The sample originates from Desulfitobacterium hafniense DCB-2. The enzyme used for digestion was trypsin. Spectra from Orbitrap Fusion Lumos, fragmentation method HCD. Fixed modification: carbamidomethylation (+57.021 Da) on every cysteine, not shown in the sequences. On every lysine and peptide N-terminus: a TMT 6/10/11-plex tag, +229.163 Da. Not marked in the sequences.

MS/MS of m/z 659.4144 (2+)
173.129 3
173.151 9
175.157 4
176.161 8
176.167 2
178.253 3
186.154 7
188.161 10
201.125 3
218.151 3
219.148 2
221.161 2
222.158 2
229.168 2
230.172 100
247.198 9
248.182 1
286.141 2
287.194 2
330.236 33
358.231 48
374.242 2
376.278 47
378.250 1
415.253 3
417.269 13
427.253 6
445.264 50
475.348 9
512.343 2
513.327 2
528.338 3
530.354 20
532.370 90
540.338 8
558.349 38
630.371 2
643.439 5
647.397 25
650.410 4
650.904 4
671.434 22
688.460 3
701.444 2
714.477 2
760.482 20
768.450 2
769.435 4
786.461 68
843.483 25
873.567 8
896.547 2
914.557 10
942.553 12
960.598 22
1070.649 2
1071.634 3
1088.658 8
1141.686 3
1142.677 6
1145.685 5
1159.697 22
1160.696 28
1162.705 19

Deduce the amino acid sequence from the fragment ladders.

The precursor appears at m/z 659.4144 with charge 2+; its neutral mass is 1316.814 Da.

y series, C-terminal residue first, counted from water plus a proton (19.018):
y1 376.278: +357.260 = K(+229.16)
y2 475.348: +99.070 = V
y3 532.370: +57.022 = G
y4 647.397: +115.027 = D
y5 760.482: +113.085 = L/I
y6 873.567: +113.085 = L/I
y7 960.598: +87.031 = S
From the final y ion to the full peptide (MH+): 357.22 = Q with the terminal +229.16

With a proton (1.007) as the starting point, the b ladder from the N-terminus reads:
b1 358.231: +357.224 = Q with the terminal +229.16
b2 445.264: +87.033 = S
b3 558.349: +113.085 = L/I
b4 671.434: +113.085 = L/I
b5 786.461: +115.027 = D
b6 843.483: +57.022 = G
b7 942.553: +99.070 = V
What remains between the final b ion and the whole peptide (MH+, less water)? 357.26 = K(+229.16)

The peptide that matches is QSLLDGVK, with a calculated mass of 1316.807 Da. Note that the steps do not separate L from I.

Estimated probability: 99%
Fragment assignments: 376.278 y1+ | 475.348 y2+ | 532.370 y3+ | 647.397 y4+ | 760.482 y5+ | 873.567 y6+ | 960.598 y7+ | 358.231 b1+ | 445.264 b2+ | 558.349 b3+ | 671.434 b4+ | 786.461 b5+ | 843.483 b6+ | 942.553 b7+ | 630.371 y4-NH3+ | 427.253 b2-H2O+ | 540.338 b3-H2O+ | 768.450 b5-H2O+ | 769.435 b5-NH3+ | 330.236 a1+ | 417.269 a2+ | 530.354 a3+ | 643.439 a4+ | 914.557 a7+ | 650.410 prec-H2O++ | 650.904 prec-NH3++ | 173.129 internal SL-CO | 201.125 internal SL | 286.141 internal LDG | 230.172 intact tag